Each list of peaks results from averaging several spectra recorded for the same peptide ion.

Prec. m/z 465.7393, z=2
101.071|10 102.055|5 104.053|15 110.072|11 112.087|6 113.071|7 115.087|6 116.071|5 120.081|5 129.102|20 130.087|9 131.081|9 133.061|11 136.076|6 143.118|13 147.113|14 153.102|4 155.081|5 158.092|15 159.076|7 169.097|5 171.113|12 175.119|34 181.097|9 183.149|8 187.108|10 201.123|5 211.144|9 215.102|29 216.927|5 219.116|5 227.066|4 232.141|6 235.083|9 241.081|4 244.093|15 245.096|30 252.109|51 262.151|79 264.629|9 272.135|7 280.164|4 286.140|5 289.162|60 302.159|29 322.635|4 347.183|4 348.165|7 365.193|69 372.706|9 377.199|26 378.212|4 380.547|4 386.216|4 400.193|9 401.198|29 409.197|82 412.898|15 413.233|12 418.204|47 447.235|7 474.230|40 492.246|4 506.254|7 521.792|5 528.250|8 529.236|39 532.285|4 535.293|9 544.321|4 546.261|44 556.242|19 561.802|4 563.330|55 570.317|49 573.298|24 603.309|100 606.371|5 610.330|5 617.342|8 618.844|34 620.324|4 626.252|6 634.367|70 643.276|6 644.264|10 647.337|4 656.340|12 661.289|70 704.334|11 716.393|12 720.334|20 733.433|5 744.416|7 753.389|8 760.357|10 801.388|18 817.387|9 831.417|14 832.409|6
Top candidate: IPM(ox)VPDSR (99%)
PTMs: oxidation on M3
Bond coverage: 6 of 7
Protein: tRNA (cytidine(34)-2'-O)-methyltransferase (trmL, P0AGJ7)
Residues: 122-129
Peaks accounted for:
175.12,y1
262.15,y2
474.23,y4
573.30,y5
720.33,y6
817.39,y7
409.20,y7^2+
211.14,b2
158.09,y1-NH3
656.34,y6-CH4SO
753.39,y7-CH4SO
377.20,y7-CH4SO^2+
400.19,y7-H2O^2+
183.15,a2
104.05,immonium M
112.09,immonium R-NH3

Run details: The sample derives from Escherichia coli. Fragment ions were generated by HCD.